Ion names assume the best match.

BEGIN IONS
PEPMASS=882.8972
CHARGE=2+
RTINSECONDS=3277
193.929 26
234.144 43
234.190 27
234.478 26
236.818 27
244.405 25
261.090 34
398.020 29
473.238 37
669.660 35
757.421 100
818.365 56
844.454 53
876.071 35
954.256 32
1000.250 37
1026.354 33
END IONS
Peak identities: y2 (234.144), y7 (757.421), y8 (844.454), b2 (261.090), y4-17 (473.238)
Candidates:
- MEEAANQM[Oxidation]SPAVQQSK: 90%
Theoretical neutral mass: 1763.7818 Da | Bond coverage: 4 of 15 | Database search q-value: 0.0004 | From protein: NADH-quinone oxidoreductase subunit C (ndhJ, Q8KEC1) | Position in protein: 1-16 | Taxon: Chlorobaculum tepidum | Precursor neutral mass: 1763.780 Da | Residues whose order the peaks leave open: M1-E2, E3-M8, P10-Q14, S15-K16

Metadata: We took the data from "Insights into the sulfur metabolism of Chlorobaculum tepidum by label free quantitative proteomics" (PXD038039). The sample is from Chlorobaculum tepidum TLS. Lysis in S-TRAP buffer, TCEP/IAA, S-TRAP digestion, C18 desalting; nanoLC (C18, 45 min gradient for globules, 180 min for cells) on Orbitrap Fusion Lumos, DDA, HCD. Digestion was done with trypsin. Note that fragmentation was by HCD.